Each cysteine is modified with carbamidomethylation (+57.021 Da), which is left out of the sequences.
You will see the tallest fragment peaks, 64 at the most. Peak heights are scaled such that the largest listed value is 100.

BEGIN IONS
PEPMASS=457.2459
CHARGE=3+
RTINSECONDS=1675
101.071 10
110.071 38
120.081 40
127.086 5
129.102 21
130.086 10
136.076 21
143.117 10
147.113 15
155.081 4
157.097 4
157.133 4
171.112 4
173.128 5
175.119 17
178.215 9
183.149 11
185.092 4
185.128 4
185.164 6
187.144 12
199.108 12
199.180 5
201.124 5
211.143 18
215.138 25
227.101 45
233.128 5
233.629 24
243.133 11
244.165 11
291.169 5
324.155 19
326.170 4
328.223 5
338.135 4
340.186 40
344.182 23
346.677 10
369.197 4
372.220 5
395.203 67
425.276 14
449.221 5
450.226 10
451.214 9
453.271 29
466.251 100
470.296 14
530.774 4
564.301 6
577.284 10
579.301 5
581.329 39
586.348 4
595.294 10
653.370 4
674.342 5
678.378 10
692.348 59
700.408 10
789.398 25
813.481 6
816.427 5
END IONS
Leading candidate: PELLQPPEPGHR
ID confidence: confident, 99%
Chemical formula: C61H96N18O18; Calculated monoisotopic mass: 1368.7150 Da; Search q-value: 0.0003; Neutral mass: 1368.716 Da; Peptide ends: one end was not made by the enzyme; Order not shown by the fragments: P1-E2, G10-H11
Fragment assignments:
101.071,immonium Q
110.071,immonium H
127.086,int(PG-CO)
155.081,int(PG)
175.119,y1
199.108,a2
215.138,int(EL-CO)
227.101,b2
233.629,y4++
243.133,int(EL)
324.155,int(PPE)
340.186,b3
344.182,y9+++
346.677,y6++
369.197,y3
395.203,y7++
425.276,a4
449.221,y4-NH3
450.226,y8-H2O++
453.271,b4
466.251,y4
564.301,b5-NH3
577.284,y5-H2O
581.329,b5
595.294,y5
674.342,y6-H2O
678.378,b6
692.348,y6
789.398,y7

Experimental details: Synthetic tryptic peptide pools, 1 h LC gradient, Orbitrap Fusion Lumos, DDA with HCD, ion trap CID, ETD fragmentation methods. Fragmentation technique: HCD. Material: synthetic peptides.